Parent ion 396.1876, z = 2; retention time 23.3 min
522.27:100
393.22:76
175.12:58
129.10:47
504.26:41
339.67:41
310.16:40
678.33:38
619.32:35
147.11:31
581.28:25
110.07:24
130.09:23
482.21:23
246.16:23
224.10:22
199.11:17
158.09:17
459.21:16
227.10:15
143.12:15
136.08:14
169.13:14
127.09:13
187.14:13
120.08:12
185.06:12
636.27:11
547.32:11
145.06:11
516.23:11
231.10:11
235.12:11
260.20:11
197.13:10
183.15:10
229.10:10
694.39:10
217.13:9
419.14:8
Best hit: DGPEFAR (almost certain)
PTMs: none
Formula: C34H50N10O12
Calculated mass: 790.3610 Da
Precursor mass error: -0.4 ppm
Bond coverage: 5 of 6
Observed mass: 790.361 Da
Order not shown by the fragments: D1-G2
Peak identities:
m/z 120.08: F immonium
m/z 145.06: a2
m/z 158.09: y1-NH3
m/z 175.12: y1
m/z 199.11: int(PE-CO)
m/z 227.10: int(PE)
m/z 246.16: y2
m/z 310.16: y5 2+
m/z 393.22: y3
m/z 504.26: y4-H2O
m/z 522.27: y4
m/z 619.32: y5

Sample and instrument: Sample: Moorella thermoacetica ATCC 39073. Recorded for this sample: strain: ATCC 39073. Proteolysis was carried out with trypsin. Setup: Orbitrap Fusion Lumos, HCD.